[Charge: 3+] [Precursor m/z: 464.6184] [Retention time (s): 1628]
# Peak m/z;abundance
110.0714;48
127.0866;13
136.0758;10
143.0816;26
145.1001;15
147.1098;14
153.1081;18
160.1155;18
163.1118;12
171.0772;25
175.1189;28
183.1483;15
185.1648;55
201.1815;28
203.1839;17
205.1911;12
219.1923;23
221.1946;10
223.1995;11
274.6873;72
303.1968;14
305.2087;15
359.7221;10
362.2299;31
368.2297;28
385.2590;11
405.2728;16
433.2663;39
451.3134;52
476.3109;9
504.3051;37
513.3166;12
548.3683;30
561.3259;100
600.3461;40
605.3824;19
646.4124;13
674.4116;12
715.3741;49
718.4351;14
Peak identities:
561.3259,b_4
274.6873,y_2²⁺
451.3134,y_1
433.2663,b_2
504.3051,b_3
362.2299,b_1
548.3683,y_2
143.0816,int(AA)
171.0772,int(P[Oxidation]G)
605.3824,y_3
405.2728,a_2
305.2087,tag ion
303.1968,y_3²⁺
718.4351,y_4
646.4124,a_5
674.4116,b_5
359.7221,y_4²⁺
476.3109,a_3
Rank 1: [iTRAQ8plex]-GAAGLP[Oxidation]GPK[iTRAQ8plex] 0.90
Molecular formula: C48[13C]14H106N16[15N]2O17; Calculated mass: 1390.8394 Da; Explained intensity: 52%; Cleavages seen: 8 of 8; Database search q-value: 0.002; Precursor neutral mass: 1390.833 Da

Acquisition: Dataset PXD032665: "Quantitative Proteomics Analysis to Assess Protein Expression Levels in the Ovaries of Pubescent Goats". The sample originates from Capra hircus. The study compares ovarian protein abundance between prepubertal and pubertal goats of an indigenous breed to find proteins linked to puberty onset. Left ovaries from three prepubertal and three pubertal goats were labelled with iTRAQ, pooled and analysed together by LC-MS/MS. Experimental condition: strain: Anhui white goat; material: ovary; itraq mix: prepubertal and pubertal ovaries. For digestion, trypsin was used. The measurements were made on Q Exactive HF.